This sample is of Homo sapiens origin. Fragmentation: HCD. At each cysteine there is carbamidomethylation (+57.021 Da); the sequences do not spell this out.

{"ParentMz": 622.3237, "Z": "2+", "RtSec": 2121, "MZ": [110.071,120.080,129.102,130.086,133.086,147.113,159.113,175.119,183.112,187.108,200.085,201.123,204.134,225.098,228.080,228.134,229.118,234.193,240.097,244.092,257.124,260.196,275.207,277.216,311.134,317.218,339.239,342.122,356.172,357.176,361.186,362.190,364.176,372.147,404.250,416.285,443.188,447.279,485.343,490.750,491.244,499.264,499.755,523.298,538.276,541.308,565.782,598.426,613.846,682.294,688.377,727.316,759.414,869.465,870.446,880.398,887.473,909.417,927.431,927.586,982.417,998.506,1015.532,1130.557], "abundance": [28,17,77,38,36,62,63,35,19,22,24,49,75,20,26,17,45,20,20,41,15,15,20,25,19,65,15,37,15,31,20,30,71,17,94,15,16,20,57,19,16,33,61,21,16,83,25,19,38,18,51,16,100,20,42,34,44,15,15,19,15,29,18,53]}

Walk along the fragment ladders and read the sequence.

The neutral mass is 1242.633 Da for the 2+ precursor at m/z 622.3237.

y-ion ladder, read starting at the C-terminus, from H2O plus a proton (19.018):
y1 147.113: +128.095 = K
y2 204.134: +57.021 = G
y3 317.218: +113.084 = L/I
y4 404.250: +87.032 = S
y5 541.308: +137.058 = H
y6 688.377: +147.069 = F
y7 759.414: +71.037 = A
y8 887.473: +128.059 = Q
y9 1015.532: +128.059 = Q
y10 1130.557: +115.025 = D
From the last y ion to the whole peptide (MH+): 113.08 = L/I

b ions read from the N-terminal end; the starting point is a proton (1.007):
b2 229.118: +228.111 = tentatively D + L/I, or E + V, or M + P, order unknown
b3 357.176: +128.058 = Q
b 927.431: +570.255 = unidentified residues
Last b -> MH+ - H2O (whole peptide): 298.20 = unidentified residues

Matched to IDQQAFHSLGK, 1242.636 Da calc. Telling L from I takes more than these masses.

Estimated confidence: 99%
What each peak is:
110.071: immonium H
120.080: immonium F
129.102: y1-18
130.086: y1-17
147.113: y1
187.108: y2-17
201.123: a2
204.134: y2
225.098: int(HS)
229.118: b2
244.092: int(DQ)
257.124: int(QQ)
317.218: y3
356.172: int(AFH)
357.176: b3
404.250: y4
443.188: int(DQQA)
499.264: y9-18^2
499.755: y9-17^2
523.298: y5-18
541.308: y5
565.782: y10^2
688.377: y6
759.414: y7
869.465: y8-18
870.446: y8-17
887.473: y8
909.417: b8-18
927.431: b8
998.506: y9-17
1015.532: y9
1130.557: y10